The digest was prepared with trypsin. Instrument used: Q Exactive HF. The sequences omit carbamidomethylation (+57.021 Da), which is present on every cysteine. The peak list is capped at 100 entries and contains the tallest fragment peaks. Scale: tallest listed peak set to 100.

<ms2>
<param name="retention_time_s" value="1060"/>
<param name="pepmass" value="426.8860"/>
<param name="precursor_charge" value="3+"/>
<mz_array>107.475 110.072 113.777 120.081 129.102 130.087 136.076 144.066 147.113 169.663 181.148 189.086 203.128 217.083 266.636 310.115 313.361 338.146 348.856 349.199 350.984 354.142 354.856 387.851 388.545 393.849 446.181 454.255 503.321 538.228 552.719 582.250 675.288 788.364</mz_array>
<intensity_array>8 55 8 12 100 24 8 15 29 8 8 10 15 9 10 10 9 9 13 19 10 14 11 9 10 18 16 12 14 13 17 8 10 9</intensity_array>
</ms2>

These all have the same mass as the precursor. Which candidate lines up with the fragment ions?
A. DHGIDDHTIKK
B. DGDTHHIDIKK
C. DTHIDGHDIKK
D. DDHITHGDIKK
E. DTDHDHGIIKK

C, that is, DTHIDGHDIKK.

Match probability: 99%
Fragment matches:
147.113  y(1)
503.321  y(4)
349.199  y(6) 2+
388.545  y(10) 3+
217.083  b(2)
354.142  b(3)
582.250  b(5)
446.181  b(8) 2+
129.102  y(1)-H2O
130.087  y(1)-NH3
454.255  y(8)-H2O 2+
189.086  a(2)
310.115  int DGH
110.072  immonium H